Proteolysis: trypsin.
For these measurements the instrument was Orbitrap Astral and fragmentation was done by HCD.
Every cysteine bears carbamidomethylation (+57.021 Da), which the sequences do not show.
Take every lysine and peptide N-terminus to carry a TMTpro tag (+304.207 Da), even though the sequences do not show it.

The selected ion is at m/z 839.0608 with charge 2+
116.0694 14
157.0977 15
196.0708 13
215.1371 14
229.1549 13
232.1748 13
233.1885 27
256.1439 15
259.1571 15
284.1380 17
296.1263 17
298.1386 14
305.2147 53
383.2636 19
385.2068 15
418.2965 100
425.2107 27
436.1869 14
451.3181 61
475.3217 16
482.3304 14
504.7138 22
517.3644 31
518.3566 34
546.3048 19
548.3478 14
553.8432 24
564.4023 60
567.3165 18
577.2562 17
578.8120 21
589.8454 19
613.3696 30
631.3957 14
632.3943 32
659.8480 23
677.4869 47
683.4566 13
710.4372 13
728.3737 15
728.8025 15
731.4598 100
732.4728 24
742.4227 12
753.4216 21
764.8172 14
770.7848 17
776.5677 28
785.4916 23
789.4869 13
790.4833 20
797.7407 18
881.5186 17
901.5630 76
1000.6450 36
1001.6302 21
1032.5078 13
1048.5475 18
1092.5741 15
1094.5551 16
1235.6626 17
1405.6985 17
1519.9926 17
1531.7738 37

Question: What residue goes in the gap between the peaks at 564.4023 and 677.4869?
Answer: The residue matching the gap of 113.0846 is leucine or isoleucine (L/I), residue mass 113.0841.

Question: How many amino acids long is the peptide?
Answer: The peptide has 10 residues.

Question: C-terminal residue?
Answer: It is lysine (K).

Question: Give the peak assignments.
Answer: y1 +K 451.3181, y2 +L 564.4023, y3 +I 677.4869, b1 +L 418.2965, b2 +V 517.3644, b3 +D 632.3943, b4 +V 731.4598, b6 +VA 901.5630, internal VAVI 383.2636, internal DVVA 385.2068, intact tag 305.2147

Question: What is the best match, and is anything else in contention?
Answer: LVDVVAVILK
Probability: 0.99

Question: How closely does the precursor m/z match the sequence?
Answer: Taking 839.0621 as the calculated m/z, the error equals -1.6 ppm.

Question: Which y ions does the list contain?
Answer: y1, y2 and y3.

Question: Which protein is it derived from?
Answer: Tubulin-specific chaperone D (TBCD, Q9BTW9), residues 437 to 446.